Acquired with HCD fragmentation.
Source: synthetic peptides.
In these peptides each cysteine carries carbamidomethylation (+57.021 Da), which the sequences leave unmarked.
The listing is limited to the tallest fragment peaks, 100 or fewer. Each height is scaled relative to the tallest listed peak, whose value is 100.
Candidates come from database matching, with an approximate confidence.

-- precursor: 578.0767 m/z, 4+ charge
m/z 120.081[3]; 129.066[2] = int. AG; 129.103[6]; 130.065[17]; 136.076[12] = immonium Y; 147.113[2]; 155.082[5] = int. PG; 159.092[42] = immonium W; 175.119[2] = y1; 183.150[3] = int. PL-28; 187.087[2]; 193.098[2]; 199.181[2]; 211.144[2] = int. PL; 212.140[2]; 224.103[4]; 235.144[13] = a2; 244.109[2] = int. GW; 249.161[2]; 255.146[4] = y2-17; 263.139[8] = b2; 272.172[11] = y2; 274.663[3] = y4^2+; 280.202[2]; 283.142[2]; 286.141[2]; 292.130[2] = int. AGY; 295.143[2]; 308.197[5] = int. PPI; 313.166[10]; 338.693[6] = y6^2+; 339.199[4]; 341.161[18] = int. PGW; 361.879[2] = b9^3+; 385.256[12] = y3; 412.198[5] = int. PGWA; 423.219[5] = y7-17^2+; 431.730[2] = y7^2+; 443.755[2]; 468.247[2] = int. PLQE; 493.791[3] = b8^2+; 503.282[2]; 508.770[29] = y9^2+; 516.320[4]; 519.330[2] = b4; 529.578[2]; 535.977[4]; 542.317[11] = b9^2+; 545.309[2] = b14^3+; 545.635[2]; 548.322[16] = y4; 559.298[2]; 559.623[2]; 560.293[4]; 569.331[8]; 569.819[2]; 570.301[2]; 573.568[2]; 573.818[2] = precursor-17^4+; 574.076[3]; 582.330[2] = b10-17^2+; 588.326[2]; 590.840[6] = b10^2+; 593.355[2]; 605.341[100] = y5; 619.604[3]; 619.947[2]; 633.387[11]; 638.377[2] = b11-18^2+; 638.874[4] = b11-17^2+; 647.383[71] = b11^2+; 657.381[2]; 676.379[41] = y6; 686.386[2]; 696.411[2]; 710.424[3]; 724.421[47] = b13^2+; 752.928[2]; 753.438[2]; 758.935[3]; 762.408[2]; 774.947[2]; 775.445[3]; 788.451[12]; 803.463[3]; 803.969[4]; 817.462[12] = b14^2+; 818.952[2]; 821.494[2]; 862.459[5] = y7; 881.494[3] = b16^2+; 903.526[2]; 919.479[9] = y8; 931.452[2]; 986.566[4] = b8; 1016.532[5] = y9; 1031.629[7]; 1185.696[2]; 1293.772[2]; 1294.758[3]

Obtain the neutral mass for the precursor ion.
By the relation M = (m/z − 1.00728) × 4, M is 2308.278 Da.

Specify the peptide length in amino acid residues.
Residues: 20.

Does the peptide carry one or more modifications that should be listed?
No.

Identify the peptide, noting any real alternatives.
YVKKPLQEPPIPGWAGYLPR
Reliability: 99%
Close rivals: none